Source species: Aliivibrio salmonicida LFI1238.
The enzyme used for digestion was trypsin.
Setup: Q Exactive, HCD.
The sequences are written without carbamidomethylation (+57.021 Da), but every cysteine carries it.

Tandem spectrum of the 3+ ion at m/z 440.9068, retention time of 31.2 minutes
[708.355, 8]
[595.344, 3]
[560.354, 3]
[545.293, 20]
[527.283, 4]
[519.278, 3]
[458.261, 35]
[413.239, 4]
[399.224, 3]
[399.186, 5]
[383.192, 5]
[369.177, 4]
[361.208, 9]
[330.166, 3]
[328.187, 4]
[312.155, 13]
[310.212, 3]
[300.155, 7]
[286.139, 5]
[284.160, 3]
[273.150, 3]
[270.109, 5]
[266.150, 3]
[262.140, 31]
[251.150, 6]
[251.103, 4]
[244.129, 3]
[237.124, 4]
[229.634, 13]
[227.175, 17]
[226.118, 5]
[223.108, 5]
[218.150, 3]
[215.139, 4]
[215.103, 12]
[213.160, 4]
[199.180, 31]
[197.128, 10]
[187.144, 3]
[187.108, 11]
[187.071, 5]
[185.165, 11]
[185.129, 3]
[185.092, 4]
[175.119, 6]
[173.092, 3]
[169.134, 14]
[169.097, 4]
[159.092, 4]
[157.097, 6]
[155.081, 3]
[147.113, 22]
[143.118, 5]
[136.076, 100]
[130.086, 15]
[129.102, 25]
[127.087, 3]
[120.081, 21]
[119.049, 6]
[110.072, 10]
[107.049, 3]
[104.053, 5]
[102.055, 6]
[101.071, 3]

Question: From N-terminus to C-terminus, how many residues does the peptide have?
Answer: It has 12 residues.

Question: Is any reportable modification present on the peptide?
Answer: None to report.

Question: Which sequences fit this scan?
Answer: LLVDATYSPVDK
Estimated confidence: almost certain

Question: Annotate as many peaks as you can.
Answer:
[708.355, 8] y6
[595.344, 3] b6-18
[560.354, 3] ?
[545.293, 20] y5
[527.283, 4] y5-18
[519.278, 3] ?
[458.261, 35] y4
[413.239, 4] ?
[399.224, 3] int LVDA
[399.186, 5] int SPVD
[383.192, 5] ?
[369.177, 4] ?
[361.208, 9] y3
[330.166, 3] ?
[328.187, 4] int LVD
[312.155, 13] int PVD
[310.212, 3] ?
[300.155, 7] ?
[286.139, 5] int VDA
[284.160, 3] int SPV
[273.150, 3] y5(2+)
[270.109, 5] ?
[266.150, 3] int SPV-18
[262.140, 31] y2
[251.150, 6] ?
[251.103, 4] int YS
[244.129, 3] y2-18
[237.124, 4] ?
[229.634, 13] y4(2+)
[227.175, 17] b2
[226.118, 5] ?
[223.108, 5] int YS-28
[218.150, 3] ?
[215.139, 4] ?
[215.103, 12] int VD
[213.160, 4] int LV
[199.180, 31] a2
[197.128, 10] int PV
[187.144, 3] ?
[187.108, 11] int VD-28
[187.071, 5] int DA
[185.165, 11] int LV-28
[185.129, 3] ?
[185.092, 4] int SP
[175.119, 6] ?
[173.092, 3] int AT
[169.134, 14] int PV-28
[169.097, 4] ?
[159.092, 4] ?
[157.097, 6] int SP-28
[155.081, 3] int AT-18
[147.113, 22] y1
[143.118, 5] ?
[136.076, 100] imm(Y)
[130.086, 15] y1-17
[129.102, 25] y1-18
[127.087, 3] ?
[120.081, 21] ?
[119.049, 6] ?
[110.072, 10] ?
[107.049, 3] ?
[104.053, 5] ?
[102.055, 6] ?
[101.071, 3] ?

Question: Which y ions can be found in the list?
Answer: y1, y2, y3, y4, y5 and y6.

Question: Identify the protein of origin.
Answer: DNA-directed RNA polymerase subunit alpha (rpoA, B6EPU9), residues 171 to 182.

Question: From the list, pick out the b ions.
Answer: b2.